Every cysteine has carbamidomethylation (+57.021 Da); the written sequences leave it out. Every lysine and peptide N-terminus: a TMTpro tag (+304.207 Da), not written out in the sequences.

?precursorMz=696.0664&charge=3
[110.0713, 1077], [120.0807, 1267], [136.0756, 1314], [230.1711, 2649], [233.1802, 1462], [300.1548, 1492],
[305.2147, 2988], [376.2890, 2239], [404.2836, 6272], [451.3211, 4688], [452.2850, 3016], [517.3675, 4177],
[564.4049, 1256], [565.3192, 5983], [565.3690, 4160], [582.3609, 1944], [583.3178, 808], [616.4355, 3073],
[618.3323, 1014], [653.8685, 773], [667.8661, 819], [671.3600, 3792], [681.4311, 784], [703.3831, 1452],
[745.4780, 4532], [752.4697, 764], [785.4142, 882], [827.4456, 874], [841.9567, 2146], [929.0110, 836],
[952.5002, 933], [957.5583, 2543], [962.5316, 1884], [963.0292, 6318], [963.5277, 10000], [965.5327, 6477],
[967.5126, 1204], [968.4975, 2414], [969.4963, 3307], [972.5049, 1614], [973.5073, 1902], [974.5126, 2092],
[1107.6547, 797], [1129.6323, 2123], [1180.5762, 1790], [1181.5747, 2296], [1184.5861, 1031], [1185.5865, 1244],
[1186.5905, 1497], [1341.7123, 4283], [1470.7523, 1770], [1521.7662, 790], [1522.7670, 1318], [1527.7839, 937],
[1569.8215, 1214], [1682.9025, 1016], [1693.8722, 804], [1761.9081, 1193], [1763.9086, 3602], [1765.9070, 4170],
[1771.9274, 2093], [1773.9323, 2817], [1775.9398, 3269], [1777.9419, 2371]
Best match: no reliable match
Neutral mass: 2085.177 Da

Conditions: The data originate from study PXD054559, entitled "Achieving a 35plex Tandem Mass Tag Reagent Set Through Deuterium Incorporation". Taxonomy: Homo sapiens. Sample conditions: material: cells. Digest: trypsin. Frag. method: HCD.